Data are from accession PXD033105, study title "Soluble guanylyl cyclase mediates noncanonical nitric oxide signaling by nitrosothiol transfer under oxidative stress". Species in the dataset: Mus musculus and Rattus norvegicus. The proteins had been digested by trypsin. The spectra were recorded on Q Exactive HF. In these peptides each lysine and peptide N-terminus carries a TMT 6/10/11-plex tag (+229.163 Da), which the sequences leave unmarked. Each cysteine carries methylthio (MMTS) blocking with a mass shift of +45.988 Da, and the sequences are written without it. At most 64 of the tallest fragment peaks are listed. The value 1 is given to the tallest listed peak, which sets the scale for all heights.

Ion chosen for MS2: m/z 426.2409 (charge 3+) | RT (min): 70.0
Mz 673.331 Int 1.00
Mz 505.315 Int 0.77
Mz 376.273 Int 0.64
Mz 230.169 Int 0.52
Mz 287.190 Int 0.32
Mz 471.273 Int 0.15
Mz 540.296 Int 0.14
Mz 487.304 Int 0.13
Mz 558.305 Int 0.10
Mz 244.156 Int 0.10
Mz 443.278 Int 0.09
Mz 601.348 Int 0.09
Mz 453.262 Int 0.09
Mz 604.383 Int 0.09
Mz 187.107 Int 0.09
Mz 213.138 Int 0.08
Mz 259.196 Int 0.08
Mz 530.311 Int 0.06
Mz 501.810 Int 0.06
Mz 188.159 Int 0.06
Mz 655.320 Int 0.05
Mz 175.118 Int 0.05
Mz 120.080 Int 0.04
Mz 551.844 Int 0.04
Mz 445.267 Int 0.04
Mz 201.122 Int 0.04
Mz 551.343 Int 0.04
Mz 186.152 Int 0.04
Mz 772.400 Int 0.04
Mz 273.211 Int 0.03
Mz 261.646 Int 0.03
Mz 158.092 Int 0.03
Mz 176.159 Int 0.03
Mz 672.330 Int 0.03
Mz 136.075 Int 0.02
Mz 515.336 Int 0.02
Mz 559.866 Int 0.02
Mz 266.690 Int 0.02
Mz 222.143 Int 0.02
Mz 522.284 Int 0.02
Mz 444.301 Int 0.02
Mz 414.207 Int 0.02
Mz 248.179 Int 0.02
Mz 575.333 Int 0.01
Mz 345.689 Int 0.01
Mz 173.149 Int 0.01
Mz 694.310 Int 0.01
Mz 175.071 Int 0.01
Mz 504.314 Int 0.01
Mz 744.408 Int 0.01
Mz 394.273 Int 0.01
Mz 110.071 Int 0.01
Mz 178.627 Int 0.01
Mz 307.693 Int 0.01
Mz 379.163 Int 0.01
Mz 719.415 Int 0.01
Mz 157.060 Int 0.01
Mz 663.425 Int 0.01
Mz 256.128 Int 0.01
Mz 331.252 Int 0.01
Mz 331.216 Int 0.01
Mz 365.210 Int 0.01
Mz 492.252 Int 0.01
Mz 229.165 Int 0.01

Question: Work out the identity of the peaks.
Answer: y1 +K at 376.27 | y2 +E at 505.32 | y3 +V at 604.38 | y4 +D at 719.42 | b1 +G at 287.19 | b3 +PS at 471.27 | b4 +S at 558.31 | b5 +D at 673.33 | b6 +V at 772.40 | y2-H2O at 487.30 | y2-H2O²⁺ at 244.16 | b3-H2O at 453.26 | b4-H2O at 540.30 | b5-H2O at 655.32 | a1 at 259.20 | a3 at 443.28 | a4 at 530.31 | a6 at 744.41 | SS-H2O internal at 157.06 | SS internal at 175.07 | whole tag at 230.17

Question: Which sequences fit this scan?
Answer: GPSSDVEK
Assignment confidence: secure
Other contenders: none in contention

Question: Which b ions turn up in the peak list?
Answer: b1, b3, b4, b5 and b6.

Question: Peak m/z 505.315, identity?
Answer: The signal at m/z 505.315 corresponds to y2, namely the last 2 residues (EK), charge 1+.

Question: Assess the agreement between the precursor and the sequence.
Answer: The theoretical m/z is 426.2432, which gives an error of -5.3 ppm.

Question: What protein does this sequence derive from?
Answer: Vigilin (Hdlbp, Q8VDJ3, Mus musculus), residues 704 to 711 (other genes whose proteins hold it: 1).